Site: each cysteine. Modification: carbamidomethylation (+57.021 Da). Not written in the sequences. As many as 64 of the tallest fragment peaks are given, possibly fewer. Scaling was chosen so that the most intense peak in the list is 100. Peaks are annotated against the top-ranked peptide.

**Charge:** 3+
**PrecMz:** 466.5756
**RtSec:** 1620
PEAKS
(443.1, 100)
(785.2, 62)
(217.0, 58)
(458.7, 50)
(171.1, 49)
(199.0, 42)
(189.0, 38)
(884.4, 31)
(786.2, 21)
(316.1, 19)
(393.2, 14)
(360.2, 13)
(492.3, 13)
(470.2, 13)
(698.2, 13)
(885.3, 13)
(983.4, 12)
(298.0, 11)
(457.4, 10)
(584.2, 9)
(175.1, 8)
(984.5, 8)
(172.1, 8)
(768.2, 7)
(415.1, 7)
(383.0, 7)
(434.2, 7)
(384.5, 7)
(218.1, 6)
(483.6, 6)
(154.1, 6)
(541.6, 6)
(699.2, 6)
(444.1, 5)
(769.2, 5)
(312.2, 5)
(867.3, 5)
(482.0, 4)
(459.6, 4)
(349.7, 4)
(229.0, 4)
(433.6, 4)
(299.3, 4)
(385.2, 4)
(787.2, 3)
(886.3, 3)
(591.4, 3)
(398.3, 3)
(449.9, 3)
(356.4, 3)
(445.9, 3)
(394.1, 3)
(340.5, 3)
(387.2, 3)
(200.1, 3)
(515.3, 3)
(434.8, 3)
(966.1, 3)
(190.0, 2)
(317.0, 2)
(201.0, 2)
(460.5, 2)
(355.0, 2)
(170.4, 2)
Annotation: 175.1 = y1 +R | 312.2 = y2 +H | 383.0 = y3 +A | 470.2 = y4 +S | 584.2 = y5 +N | 698.2 = y6 +N | 349.7 = y6++ | 785.2 = y7 +S | 393.2 = y7++ | 884.4 = y8 +V | 443.1 = y8++ | 983.4 = y9 +V | 492.3 = y9++ | 591.4 = y11++ +VV | 217.0 = b2 +SE | 316.1 = b3 +V | 415.1 = b4 +V | 199.0 = b2-H2O | 189.0 = a2 | 298.0 = b3-H2O or b6-H2O++ | 699.2 = y6 isotope | 786.2 = y7 isotope | 885.3 = y8 isotope | 984.5 = y9 isotope
Match: SEVVVVSNNSAHR
Match confidence: secure, 99%
Error: -0.7 ppm
Share of listed intensity explained: 66%
Species: Filifactor alocis
Precursor neutral mass: 1396.705 Da
Stretches of unproven order: S1-E2

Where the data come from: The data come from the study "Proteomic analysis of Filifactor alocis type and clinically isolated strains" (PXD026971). The sample derives from Filifactor alocis. The study compares the whole proteomes of a Filifactor alocis reference strain and nine clinical oral isolates by label-free quantification, in triplicate cultures per strain. Strains carrying the RTX toxin gene ftxA are compared with strains lacking it. Experimental condition: material: cells; medium: fastidious anaerobe agar; time: 3 days; extract: tryptic digest (PreOmics iST). Proteolytic enzyme: trypsin. Instrument and fragmentation method: Orbitrap Fusion, HCD. Expect fragment mass errors of up to 0.5 m/z.